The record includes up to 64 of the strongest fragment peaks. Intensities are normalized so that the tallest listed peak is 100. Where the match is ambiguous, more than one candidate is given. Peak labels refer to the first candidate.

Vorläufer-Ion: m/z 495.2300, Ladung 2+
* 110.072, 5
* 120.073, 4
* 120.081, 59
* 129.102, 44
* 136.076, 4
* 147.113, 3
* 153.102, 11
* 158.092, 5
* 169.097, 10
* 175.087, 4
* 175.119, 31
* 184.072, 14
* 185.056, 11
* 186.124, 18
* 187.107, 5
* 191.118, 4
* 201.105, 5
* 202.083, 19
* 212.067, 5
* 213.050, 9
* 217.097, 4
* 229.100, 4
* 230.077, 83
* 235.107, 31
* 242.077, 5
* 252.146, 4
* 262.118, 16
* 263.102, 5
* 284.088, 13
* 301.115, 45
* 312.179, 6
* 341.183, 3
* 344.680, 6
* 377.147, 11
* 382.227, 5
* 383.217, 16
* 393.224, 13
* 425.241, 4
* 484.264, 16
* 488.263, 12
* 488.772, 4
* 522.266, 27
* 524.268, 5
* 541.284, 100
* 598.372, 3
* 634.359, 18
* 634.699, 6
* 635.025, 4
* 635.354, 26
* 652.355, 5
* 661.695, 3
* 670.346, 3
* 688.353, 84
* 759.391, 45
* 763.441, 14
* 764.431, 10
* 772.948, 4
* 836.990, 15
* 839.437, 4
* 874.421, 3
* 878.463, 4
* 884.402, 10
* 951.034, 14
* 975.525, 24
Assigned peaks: 175.119 is y1 +R, 312.179 is y2 +H, 383.217 is y3 +A, 484.264 is y4 +T, 541.284 is y5 +G, 688.353 is y6 +F, 344.680 is y6(2+), 759.391 is y7 +A, 874.421 is y8 +D, 230.077 is b2 +ND, 301.115 is b3 +A, 158.092 is y1-NH3, 670.346 is y6-H2O, 212.067 is b2-H2O, 213.050 is b2-NH3, 284.088 is b3-NH3, 202.083 is a2, 110.072 is imm(H), 120.081 is imm(F)
Peptide call: NDAFGTAHR with an M+1 precursor - 90%
Molecular formula: C41H61N15O14

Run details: The sample originates from Homo sapiens. Fragmented by HCD.